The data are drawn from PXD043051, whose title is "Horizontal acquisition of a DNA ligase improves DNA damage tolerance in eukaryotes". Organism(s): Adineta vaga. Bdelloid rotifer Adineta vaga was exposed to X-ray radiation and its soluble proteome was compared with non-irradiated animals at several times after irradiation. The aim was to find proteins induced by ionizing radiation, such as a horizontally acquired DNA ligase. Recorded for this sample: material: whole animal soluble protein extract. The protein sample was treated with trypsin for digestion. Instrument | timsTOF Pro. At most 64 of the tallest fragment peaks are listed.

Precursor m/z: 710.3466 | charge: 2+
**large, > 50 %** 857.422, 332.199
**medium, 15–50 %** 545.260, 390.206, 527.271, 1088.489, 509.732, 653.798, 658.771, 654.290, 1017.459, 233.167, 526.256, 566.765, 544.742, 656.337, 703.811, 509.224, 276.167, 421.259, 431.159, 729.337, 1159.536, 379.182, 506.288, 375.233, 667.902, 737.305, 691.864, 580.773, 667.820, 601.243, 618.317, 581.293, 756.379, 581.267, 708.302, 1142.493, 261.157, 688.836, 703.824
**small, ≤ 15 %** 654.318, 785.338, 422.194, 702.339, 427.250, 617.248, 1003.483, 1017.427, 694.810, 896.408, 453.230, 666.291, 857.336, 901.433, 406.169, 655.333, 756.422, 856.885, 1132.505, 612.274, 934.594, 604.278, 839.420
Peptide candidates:
#1 LFAAC(cam)TTQHNTR - 99%
Modified residues: carbamidomethylation on C5 | Molecular formula: C59H94N20O19S | Calculated monoisotopic mass: 1418.6725 Da | Bonds covered: 10 of 11 | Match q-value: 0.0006
Identified fragments: 857.422 y7; 332.199 b3; 545.260 b5-H2O; 390.206 y3; 527.271 y4; 1088.489 y9; 653.798 y11++; 1017.459 y8; 233.167 a2; 544.742 y9++; 509.224 y8++; 276.167 y2; 1159.536 y10; 756.379 y6; 1142.493 y10-NH3; 261.157 b2; 655.333 y5; 839.420 y7-H2O